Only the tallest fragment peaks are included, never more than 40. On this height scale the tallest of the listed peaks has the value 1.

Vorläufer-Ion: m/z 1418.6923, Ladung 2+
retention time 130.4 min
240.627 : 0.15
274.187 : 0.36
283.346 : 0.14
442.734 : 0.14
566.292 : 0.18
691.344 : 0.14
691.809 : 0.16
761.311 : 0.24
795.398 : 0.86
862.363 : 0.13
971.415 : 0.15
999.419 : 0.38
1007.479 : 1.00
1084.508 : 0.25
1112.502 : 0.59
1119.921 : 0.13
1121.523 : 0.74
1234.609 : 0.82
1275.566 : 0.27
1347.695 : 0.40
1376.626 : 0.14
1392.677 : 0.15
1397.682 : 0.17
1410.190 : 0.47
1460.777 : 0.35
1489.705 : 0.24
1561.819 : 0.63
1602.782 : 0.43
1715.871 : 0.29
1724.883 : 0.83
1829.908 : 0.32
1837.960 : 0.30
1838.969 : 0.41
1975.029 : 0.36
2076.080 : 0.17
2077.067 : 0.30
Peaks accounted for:
* 274.187 = y2 +VR
* 566.292 = y4 +YE
* 795.398 = y6 +QT
* 1007.479 = y8 +PD
* 1121.523 = y9 +N
* 1234.609 = y10 +L
* 1347.695 = y11 +I
* 1460.777 = y12 +L
* 1561.819 = y13 +T
* 1724.883 = y14 +Y
* 1837.960 = y15 +L
* 1975.029 = y16 +H
* 2076.080 = y17 +T
* 761.311 = b6
* 862.363 = b7 +T
* 999.419 = b8 +H
* 1112.502 = b9 +L
* 1275.566 = b10 +Y
* 1376.626 = b11 +T
* 1489.705 = b12 +L
* 1602.782 = b13 +I
* 1715.871 = b14 +L
* 1829.908 = b15 +N
* 1084.508 = a9
* 1410.190 = p-NH3^2
* 1838.969 = y15 13C
* 2077.067 = y17 13C
Best hit: C[Carbamidomethyl]KDDELTHLYTLILNPDQTYEVR - 98%
Mods: carbamidomethylation on C1
Mass error: -1.7 ppm
Share of listed intensity explained: 90%
Backbone bonds with an ion: 13 of 22
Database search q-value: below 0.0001
Precursor neutral mass: 2835.370 Da

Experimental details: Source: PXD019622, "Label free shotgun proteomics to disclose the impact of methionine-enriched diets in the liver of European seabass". Sample from Dicentrarchus labrax. Recorded for this sample: material: liver; time: 85 days of feeding. Digestion protease: trypsin. For these measurements the instrument was Q Exactive.